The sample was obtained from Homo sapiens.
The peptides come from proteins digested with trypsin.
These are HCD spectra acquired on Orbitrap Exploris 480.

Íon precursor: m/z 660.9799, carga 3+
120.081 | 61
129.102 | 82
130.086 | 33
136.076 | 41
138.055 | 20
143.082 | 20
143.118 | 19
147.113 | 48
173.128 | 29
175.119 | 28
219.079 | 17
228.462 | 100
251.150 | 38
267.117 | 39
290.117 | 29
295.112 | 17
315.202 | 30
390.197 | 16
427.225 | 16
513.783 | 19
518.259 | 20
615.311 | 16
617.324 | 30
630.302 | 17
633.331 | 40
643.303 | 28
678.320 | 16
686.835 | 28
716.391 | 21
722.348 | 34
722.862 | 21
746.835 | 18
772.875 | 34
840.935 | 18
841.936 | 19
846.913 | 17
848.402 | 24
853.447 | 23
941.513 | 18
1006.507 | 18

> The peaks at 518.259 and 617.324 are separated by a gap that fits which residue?
They sit 99.065 apart, and that matches valine (V) (residue mass 99.068).

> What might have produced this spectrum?
AAM(+15.99)FTAGSNFNHVVQNEK - high

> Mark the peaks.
[(120.081, "F immonium"), (129.102, "y1-H2O"), (130.086, "y1-NH3"), (143.082, "b2"), (147.113, "y1"), (290.117, "b3"), (390.197, "y3"), (427.225, "y7(2+)"), (518.259, "y4"), (617.324, "y5"), (678.320, "y12-NH3(2+)"), (686.835, "y12(2+)"), (716.391, "y6"), (722.348, "y13(2+)"), (772.875, "y14(2+)"), (853.447, "y7")]